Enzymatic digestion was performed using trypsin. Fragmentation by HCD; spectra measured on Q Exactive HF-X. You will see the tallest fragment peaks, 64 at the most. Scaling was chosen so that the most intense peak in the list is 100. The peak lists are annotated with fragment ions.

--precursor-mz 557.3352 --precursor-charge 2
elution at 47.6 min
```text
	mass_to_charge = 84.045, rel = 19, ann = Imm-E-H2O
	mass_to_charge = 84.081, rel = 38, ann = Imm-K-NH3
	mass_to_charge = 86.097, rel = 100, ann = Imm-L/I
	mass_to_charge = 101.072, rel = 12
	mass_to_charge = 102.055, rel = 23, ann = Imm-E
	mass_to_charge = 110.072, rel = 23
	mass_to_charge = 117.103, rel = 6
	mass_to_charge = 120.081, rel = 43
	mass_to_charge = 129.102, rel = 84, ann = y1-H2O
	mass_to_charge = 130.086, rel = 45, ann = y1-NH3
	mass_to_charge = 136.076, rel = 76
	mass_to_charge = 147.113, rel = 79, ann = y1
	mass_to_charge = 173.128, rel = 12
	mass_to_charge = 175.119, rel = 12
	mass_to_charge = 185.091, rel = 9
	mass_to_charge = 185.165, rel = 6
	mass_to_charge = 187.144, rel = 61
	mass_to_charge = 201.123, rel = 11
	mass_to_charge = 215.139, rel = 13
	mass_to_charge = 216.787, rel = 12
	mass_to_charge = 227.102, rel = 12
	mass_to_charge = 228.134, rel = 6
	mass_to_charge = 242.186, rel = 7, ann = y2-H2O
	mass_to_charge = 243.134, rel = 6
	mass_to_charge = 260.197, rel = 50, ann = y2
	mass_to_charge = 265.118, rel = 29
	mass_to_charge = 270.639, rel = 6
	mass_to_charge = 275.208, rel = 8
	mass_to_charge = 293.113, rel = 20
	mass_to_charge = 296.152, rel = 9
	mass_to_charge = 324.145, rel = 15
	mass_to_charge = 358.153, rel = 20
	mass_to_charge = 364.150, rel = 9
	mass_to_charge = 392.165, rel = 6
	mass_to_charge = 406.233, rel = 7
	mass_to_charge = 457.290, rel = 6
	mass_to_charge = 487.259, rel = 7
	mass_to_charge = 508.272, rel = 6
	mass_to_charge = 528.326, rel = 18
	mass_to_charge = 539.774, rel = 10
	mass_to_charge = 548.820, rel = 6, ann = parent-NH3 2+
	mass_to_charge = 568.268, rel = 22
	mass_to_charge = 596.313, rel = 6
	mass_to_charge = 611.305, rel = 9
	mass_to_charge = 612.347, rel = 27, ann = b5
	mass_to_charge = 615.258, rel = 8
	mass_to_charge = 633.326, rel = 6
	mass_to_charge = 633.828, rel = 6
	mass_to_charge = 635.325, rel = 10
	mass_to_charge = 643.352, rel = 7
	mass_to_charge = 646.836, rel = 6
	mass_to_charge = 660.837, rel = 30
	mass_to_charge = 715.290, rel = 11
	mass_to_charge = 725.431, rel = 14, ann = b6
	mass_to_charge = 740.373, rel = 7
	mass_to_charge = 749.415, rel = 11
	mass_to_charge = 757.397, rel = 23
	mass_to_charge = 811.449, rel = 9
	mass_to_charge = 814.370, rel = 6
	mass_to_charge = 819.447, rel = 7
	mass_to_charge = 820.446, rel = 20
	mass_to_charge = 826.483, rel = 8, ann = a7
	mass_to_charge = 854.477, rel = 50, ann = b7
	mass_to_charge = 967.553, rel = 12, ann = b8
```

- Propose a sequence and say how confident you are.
  RNVLELEIK
Assignment confidence: strong
Competing matches: none
Apparently also in the isolation window: HWPFM[+15.9949]VVNDAGRPK/3 at m/z 557.28, with b2 at 324.145, y4 at 457.290, y5 at 528.326, b4 at 568.268, y6 at 643.352, y7 at 757.397, b6 at 814.370